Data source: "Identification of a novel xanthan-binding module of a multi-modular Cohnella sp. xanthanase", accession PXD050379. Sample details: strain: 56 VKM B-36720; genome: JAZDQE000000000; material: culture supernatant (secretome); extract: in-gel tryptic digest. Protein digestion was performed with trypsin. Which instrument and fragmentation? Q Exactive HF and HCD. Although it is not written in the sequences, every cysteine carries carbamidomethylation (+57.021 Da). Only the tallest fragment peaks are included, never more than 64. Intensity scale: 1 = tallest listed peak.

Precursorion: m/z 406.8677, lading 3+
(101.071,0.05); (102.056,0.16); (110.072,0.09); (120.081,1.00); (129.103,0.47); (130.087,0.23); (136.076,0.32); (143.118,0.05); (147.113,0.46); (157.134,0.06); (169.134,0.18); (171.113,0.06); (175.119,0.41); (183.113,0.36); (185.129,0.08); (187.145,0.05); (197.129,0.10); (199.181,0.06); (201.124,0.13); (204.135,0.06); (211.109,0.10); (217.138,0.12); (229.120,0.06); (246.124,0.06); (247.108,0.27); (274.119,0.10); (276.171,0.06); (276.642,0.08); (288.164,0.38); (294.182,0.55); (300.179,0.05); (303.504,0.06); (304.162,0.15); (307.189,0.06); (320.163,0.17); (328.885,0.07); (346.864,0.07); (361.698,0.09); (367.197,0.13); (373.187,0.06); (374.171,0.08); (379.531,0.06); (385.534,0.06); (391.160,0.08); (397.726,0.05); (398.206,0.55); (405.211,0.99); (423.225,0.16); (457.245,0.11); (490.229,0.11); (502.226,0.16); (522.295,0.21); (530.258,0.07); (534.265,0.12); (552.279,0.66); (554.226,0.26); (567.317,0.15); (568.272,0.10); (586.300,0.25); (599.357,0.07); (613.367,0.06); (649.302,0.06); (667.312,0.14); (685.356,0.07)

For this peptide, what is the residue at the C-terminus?
Arginine, i.e. R.

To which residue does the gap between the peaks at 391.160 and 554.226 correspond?
Delta = 163.066; match: tyrosine (Y) (residue mass 163.063).

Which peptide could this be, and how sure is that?
M(ox)DKYIFTER
Chance of being right: 99%

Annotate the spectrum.
102.056 = E immonium; 120.081 = F immonium; 136.076 = Y immonium; 175.119 = y1; 276.642 = y4++; 304.162 = y2; 385.534 = precursor-CH4SO+++; 391.160 = b3; 405.211 = y3; 490.229 = b4-CH4SO; 534.265 = y4-H2O; 552.279 = y4; 554.226 = b4; 649.302 = b5-H2O; 667.312 = b5

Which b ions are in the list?
b3, b4 and b5.